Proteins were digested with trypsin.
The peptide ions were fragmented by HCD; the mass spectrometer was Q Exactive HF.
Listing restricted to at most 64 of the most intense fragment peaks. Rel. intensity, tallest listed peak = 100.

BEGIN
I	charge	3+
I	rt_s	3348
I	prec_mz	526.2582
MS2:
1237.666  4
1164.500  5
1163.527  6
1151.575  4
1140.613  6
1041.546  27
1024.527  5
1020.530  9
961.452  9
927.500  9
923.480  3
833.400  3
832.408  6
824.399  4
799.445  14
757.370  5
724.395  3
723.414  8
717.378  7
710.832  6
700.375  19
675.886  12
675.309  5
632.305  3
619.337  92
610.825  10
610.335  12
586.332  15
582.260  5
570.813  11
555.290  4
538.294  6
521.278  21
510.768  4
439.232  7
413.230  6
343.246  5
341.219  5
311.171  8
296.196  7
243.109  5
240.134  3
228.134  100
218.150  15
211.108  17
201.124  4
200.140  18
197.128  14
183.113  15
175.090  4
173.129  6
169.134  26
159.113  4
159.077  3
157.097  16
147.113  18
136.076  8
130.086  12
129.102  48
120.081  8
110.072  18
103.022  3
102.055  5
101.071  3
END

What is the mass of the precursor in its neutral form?
Neutral mass = 3 × (m/z − 1.00728) = 1575.753 Da.

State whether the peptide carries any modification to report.
No modifications to list.

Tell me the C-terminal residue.
That is lysine (K).

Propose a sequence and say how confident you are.
#1 GVASVCVEDWNNRK, probability 99%

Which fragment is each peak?
  147.11 y1
  717.38 y5
  832.41 y6
  961.45 y7
  1163.53 y9
  582.26 y9++
  675.31 y11++
  710.83 y12++
  157.10 b2
  228.13 b3
  130.09 y1-NH3
  129.10 a2
  200.14 a3
  102.06 imm(E)
Likely co-fragmented peptide: LNIPVNQVNPRDAK, 3+, precursor 526.63. Ions: y2 218.15, b3 341.22, y5 586.33, y6 700.38, y7 799.45, y8 927.50, y9 1041.55, y10 1140.61, y11 1237.67